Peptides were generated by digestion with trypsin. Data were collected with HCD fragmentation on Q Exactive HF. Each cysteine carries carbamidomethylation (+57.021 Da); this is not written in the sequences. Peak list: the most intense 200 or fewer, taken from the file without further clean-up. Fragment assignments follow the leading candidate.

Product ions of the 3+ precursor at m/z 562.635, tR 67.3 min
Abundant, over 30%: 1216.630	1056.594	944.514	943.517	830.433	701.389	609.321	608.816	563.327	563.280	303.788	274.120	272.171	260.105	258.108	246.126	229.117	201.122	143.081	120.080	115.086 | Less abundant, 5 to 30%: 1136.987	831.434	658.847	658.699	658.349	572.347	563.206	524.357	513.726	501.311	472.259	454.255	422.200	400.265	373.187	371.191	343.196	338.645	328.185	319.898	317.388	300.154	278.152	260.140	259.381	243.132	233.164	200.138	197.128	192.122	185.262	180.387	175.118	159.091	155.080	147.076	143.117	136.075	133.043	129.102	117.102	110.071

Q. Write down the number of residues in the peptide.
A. Residue count: 15.

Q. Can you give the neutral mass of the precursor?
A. Multiplying (m/z − 1.00728) by 3 gives a neutral mass of 1684.883 Da.

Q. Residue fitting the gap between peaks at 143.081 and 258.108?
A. Gap: 115.027 | Match: aspartate (D) | Residue mass: 115.027

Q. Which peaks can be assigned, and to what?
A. y1 +R = 175.118, y2 +P = 272.171, y3 +K = 400.265, y4 +T = 501.311, y5 +A = 572.347, y6 +E = 701.389, y7 +E = 830.433, y8 +L = 943.517, y8++ = 472.259, y9 +L = 1056.594, y10 +C = 1216.630, y10++ = 608.816, y11++ +V = 658.349, b2 +AA = 143.081, b3 +D = 258.108, b4 +L = 371.191, y3-NH3++ = 192.122, a2 = 115.086, a4 = 343.196, DL-CO internal = 201.122, DL internal = 229.117, LE internal = 243.132, CL-CO internal = 246.126, VC internal = 260.105, CL internal = 274.120, ADL internal = 300.154, DLV internal = 328.185, LVC internal = 373.187, C(cam) immonium = 133.043, y10++ M+1 = 609.321, y11++ M+1 = 658.847, y7 M+1 = 831.434, y8 M+1 = 944.514

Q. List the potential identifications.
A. {"AADLVCLLEEATKPR": 0.99}

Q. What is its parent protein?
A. Uncharacterized protein LOC116296688 (LOC116296688, A0A6P8HZ90, Actinia tenebrosa), residues 680 to 694; number of other genes with the same peptide: 1.

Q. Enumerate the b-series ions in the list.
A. b2, b3 and b4.

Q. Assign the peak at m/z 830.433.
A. Ion y7 is the peak at m/z 830.433: the last 7 residues (EEATKPR), charge 1+.

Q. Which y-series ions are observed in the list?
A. y1, y2, y3, y4, y5, y6, y7, y8, y9, y10 and y11.